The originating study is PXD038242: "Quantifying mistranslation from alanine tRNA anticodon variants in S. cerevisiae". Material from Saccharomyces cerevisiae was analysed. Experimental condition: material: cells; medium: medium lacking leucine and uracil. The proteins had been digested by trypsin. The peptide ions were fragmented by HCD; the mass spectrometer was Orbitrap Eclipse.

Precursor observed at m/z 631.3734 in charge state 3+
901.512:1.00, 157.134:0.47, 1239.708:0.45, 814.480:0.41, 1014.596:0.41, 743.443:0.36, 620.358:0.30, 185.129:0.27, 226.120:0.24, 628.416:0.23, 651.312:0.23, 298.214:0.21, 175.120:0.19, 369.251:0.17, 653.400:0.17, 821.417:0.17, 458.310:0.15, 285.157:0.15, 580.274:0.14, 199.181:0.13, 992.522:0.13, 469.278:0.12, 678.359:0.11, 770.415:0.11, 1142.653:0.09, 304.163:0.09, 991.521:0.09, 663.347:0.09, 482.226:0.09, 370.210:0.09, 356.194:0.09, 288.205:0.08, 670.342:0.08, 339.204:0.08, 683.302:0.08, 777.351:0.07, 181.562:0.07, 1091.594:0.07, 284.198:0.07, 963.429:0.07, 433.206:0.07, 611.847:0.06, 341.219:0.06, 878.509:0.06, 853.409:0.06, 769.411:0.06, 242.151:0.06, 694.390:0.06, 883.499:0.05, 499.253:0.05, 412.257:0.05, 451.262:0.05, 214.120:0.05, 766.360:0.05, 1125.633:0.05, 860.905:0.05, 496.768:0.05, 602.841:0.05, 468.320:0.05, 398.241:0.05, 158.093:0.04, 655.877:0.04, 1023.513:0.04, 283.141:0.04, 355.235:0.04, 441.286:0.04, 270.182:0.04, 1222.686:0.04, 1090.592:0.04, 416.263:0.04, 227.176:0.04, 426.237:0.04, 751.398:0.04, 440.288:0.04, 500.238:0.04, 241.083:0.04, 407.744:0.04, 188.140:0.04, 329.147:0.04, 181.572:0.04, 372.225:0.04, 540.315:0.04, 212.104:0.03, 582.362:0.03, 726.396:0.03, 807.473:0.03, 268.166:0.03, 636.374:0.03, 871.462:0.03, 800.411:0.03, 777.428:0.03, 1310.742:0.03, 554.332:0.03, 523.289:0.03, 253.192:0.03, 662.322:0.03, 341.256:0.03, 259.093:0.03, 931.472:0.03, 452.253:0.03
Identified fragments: y7 at 901.512 | a2 at 157.134 | y10 at 1239.708 | y6 at 814.480 | y8 at 1014.596 | y5 at 743.443 | y10++ at 620.358 | b2 at 185.129 | PQ internal at 226.120 | y4 at 628.416 | b3 at 298.214 | y1 at 175.120 | b4 at 369.251 | b7 at 653.400 | y3 at 458.310 | AVN internal at 285.157 | IL-CO internal at 199.181 | y9 at 1142.653 | AVNA internal at 356.194 | y2 at 288.205 | PQI internal at 339.204 | K[+42.0106]L internal at 284.198 | y10-NH3++ at 611.847 | K[+42.0106]K[+42.0106] internal at 341.219 | b9 at 878.509 | QI internal at 242.151 | y7-H2O at 883.499 | y7++ at 451.262 | VN internal at 214.120 | y9-NH3 at 1125.633 | b5 at 468.320 | LAVN internal at 398.241 | y1-NH3 at 158.093 | y11++ at 655.877 | NAP internal at 283.141 | y3-NH3 at 441.286 | y10-NH3 at 1222.686 | IL internal at 227.176 | PQIS internal at 426.237 | y6++ at 407.744 | y5++ at 372.225 | b6 at 582.362 | b7-NH3 at 636.374 | y11 at 1310.742 | a4 at 341.256
Peptide call: AILAVNAPQISADK[+42.0106]K[+42.0106]LR
Chance of being right: 90%
Next best: n/a
Modifications: acetylation on K14 and acetylation on K15 | Error: +4.9 ppm | Backbone bonds with an ion: 15 of 16 | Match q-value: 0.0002 | Protein: U3 small nucleolar RNA-associated protein 20 (UTP20, P35194) | Neutral mass: 1891.098 Da | Residues the ladder does not order: A1-I2